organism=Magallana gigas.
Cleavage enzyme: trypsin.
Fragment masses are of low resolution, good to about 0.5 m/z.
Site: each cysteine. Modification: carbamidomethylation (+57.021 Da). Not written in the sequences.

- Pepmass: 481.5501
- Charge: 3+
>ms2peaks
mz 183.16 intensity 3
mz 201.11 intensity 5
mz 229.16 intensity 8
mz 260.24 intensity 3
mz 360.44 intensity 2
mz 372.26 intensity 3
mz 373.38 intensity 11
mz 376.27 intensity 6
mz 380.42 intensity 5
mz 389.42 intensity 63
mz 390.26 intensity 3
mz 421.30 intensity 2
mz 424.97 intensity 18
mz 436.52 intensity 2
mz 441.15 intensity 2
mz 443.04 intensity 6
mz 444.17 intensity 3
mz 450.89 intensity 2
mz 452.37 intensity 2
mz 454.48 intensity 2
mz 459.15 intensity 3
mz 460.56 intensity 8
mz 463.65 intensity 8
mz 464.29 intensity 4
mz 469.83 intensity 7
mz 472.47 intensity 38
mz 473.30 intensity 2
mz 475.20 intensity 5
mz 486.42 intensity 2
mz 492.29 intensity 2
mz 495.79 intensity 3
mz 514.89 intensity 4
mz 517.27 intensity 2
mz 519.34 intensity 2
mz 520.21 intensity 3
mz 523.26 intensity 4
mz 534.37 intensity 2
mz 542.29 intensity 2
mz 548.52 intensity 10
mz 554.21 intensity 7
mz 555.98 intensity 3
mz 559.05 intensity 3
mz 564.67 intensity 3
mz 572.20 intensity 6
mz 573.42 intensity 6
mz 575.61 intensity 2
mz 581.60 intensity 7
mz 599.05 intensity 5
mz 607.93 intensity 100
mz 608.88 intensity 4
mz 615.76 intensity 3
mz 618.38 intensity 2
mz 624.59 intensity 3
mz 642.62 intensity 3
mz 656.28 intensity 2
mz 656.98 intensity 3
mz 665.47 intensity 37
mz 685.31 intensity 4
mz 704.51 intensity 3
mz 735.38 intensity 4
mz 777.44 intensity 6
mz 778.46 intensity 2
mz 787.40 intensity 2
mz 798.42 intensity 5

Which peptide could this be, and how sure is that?
1. LDWKDM[Oxidation]DFSNR (confidence 0.95)

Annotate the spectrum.
mz,ion
376.27,y3+
523.26,y4+
607.93,y9++
665.47,y10++
229.16,b2+
460.56,b7++
201.11,a2+

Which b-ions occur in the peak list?
b2 and b7.

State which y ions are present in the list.
y3, y4, y9 and y10.